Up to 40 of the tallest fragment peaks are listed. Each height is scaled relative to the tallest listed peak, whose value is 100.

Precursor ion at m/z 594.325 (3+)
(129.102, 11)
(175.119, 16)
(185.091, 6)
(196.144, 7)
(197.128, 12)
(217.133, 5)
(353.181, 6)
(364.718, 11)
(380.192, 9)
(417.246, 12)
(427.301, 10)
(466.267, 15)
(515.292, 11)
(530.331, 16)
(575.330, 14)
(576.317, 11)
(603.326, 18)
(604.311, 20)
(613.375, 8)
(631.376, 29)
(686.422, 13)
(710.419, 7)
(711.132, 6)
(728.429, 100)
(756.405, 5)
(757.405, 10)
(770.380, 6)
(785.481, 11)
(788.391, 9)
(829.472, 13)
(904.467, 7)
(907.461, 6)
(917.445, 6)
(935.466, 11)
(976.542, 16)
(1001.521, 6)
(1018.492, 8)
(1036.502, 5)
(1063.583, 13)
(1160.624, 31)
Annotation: 175.119 is y1 | 185.091 is internal-PS | 353.181 is b3-H2O | 364.718 is y6(2+) | 380.192 is internal-ELH | 417.246 is y3 | 466.267 is b4-H2O | 530.331 is y4 | 603.326 is b5-H2O | 604.311 is b5-NH3 | 613.375 is y5-H2O | 631.376 is y5 | 710.419 is y6-H2O | 728.429 is y6 | 788.391 is b7-NH3 | 829.472 is y7 | 935.466 is b8-NH3 | 976.542 is y8 | 1036.502 is b9-NH3 | 1063.583 is y9 | 1160.624 is y10
Possible identities: {"QIELHPSFTPTLLER": "99%"}
Formula: C81H129N21O24
Explained intensity: 69%
Observed mass: 1779.953 Da
Order taken from the database: Q1-H5, L13-E14

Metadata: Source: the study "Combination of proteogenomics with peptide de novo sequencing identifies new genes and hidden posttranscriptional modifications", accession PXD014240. Source species: Sordaria macrospora. Experimental condition: strain: R19027 (wild type); genotype: wild type; genome: PRJNA391581; material: mycelium; time: 7 days; medium: BMM liquid medium; method: trypsin digestion, pH 8. Protease: trypsin.